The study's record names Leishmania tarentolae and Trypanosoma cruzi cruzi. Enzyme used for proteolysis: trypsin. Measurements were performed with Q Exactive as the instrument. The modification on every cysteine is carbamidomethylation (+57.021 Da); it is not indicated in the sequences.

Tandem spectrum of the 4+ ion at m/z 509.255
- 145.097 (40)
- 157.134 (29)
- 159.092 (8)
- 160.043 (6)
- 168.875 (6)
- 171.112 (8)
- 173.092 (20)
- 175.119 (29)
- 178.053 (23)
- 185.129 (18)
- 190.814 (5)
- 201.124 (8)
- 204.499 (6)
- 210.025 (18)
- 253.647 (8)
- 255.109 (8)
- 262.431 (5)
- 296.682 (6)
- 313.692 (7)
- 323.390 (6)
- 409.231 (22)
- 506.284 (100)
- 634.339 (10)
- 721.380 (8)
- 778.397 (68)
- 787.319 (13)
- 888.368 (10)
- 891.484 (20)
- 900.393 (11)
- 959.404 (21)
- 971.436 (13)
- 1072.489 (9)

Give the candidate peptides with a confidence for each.
1) ATGAGHAFMDIAIGSQPPHR (confidence 0.99)

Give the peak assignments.
145.097 a2
157.134 int IA-CO
171.112 int IG
173.092 b2
175.119 y1
185.129 int IA
253.647 y4²⁺
409.231 y3
506.284 y4
634.339 y5
721.380 y6
778.397 y7
891.484 y8
959.404 b10
1072.489 b11